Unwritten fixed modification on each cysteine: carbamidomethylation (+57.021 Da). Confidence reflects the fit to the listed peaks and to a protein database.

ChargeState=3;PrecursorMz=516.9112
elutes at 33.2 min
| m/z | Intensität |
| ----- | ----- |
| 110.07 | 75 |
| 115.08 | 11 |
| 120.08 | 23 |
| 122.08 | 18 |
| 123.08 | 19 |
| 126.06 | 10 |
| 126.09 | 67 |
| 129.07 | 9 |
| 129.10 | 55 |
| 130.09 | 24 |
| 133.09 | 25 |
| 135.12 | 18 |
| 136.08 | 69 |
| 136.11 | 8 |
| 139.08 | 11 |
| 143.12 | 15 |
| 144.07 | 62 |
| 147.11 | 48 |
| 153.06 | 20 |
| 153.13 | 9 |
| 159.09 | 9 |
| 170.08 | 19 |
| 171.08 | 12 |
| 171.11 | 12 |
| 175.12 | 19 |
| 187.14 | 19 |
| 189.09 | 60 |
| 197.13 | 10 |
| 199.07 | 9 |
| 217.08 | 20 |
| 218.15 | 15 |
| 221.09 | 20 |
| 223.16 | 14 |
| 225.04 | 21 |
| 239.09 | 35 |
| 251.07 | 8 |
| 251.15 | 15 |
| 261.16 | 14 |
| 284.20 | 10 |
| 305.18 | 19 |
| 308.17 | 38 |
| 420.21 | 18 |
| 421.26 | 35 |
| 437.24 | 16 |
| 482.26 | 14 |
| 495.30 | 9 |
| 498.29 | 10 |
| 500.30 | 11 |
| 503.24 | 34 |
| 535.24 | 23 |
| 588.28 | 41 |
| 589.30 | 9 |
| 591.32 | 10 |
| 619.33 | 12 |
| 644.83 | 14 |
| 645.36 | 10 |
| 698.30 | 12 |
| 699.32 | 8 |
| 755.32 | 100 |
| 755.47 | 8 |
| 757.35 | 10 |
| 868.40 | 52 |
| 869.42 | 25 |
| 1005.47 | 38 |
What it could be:
* DTIK[Malonyl]HIGYDDSAK - 99%
Modifications: malonylation on K4; Calculated monoisotopic mass: 1547.7104 Da; Share of listed intensity explained: 51%; Cleavages seen: 10 of 12; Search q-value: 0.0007; Source protein: S-adenosylmethionine synthase isoform type-1 (Mat1a, Q91X83); Order not fixed by the main ion series: D1-T2, I3-K4
Interpreted peaks: {"110.07": "imm. H", "129.10": "y1-18", "130.09": "y1-17", "136.08": "imm. Y", "143.12": "internal IG-28", "147.11": "y1", "171.11": "internal IG", "189.09": "a2", "199.07": "b2-18", "217.08": "b2", "218.15": "y2", "223.16": "internal HI-28", "251.15": "internal HI", "305.18": "y3", "308.17": "internal HIG", "420.21": "y4", "503.24": "y9^2", "535.24": "y5", "698.30": "y6", "755.32": "y7", "868.40": "y8", "1005.47": "y9"}

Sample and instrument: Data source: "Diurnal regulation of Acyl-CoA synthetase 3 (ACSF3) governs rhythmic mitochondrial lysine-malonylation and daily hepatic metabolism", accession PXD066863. Material from Mus musculus was analysed. Protease used: trypsin. Instrument: Orbitrap Exploris 480 (fragmentation by HCD).